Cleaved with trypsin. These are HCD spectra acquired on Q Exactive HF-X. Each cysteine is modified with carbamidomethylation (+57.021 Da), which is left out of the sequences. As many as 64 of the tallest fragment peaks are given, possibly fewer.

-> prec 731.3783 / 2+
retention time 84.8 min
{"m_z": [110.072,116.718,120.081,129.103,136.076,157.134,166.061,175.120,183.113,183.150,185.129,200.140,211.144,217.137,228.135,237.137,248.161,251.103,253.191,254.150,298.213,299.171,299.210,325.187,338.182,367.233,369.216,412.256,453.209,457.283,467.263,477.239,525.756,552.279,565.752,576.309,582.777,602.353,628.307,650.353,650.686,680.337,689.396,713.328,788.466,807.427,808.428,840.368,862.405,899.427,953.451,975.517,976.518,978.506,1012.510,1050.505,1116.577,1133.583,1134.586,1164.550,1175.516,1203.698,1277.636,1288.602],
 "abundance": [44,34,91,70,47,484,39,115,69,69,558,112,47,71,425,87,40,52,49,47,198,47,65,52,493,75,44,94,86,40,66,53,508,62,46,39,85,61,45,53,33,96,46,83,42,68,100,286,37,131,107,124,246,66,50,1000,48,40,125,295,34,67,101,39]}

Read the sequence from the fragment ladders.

Precursor (2+) at m/z 731.3783: neutral mass 1460.742 Da.

Starting from water plus a proton (19.018), the y series reads from the C-terminus:
y1 175.120: +156.102 = R
y2 338.182: +163.062 = Y
y3 453.209: +115.027 = D
y4 552.279: +99.070 = V
y5 680.337: +128.058 = Q
y6 840.368: +160.031 = C(+57.02)
y7 953.451: +113.083 = L/I
y8 1050.505: +97.054 = P
y9 1164.550: +114.045 = N
y10 1277.636: +113.086 = L/I
MH+ - last y ion: 184.11 = a mass that would fit A + L/I

Start at 1.007 (a proton) and follow the b series from the N-terminus:
b2 185.129: +184.122 = a mass that would fit A + L/I
b3 298.213: +113.084 = L/I
b4 412.256: +114.043 = N

Reading, N- to C-terminus: (184.122 Da)LNPLCQVDYR (unresolved stretches are given as masses). Each L may be isoleucine.

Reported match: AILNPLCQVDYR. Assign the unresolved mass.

184.122 = AI (calculated 184.121)
The peptide's calculated mass is 1460.745 Da.

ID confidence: high
Fragment matches:
| m/z | ion |
|---|---|
| 175.120 | y1 +R |
| 338.182 | y2 +Y |
| 453.209 | y3 +D |
| 552.279 | y4 +V |
| 680.337 | y5 +Q |
| 840.368 | y6 +C |
| 953.451 | y7 +L |
| 1050.505 | y8 +P |
| 525.756 | y8^2+ |
| 1164.550 | y9 +N |
| 582.777 | y9^2+ |
| 1277.636 | y10 +L |
| 185.129 | b2 +AI |
| 298.213 | b3 +L |
| 412.256 | b4 +N |
| 157.134 | a2 |
| 183.150 | internal PL-CO |
| 211.144 | internal PL |
| 325.187 | internal LNP |
| 713.328 | internal PLCQVD |
| 136.076 | Imm-Y |
Likely also present: GGLVGTPAPFSIDTK (2+, m/z 730.40): b3 228.135, y2 248.161, y7 807.427, y9 975.517, y11 1133.583